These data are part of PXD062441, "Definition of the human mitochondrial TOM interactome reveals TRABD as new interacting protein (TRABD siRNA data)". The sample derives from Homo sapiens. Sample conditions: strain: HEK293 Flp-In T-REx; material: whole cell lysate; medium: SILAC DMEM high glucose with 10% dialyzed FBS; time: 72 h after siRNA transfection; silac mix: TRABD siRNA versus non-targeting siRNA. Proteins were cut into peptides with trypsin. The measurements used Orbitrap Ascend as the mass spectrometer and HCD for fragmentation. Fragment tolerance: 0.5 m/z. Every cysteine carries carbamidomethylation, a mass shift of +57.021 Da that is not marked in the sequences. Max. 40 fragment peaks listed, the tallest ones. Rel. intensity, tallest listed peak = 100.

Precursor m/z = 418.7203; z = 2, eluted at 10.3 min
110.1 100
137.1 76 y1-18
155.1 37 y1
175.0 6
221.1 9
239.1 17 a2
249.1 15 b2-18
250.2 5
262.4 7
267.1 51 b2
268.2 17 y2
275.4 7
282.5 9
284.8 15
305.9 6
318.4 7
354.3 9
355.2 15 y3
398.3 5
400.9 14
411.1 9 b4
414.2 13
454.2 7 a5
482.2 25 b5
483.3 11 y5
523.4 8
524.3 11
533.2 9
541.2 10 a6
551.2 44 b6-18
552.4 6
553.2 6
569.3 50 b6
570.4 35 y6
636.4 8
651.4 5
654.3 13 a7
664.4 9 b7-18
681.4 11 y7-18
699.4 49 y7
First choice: HESGASIK(+8)
Assignment confidence: very high, 99%
PTMs: a heavy SILAC label on K8
Formula: C28[13C]6H57N9[15N]2O13
Mass error: -2.2 ppm
Cleavages seen: 7 of 7
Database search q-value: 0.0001
Protein's organism: Homo sapiens
Neutral mass: 835.426 Da
Residues whose order the peaks leave open: none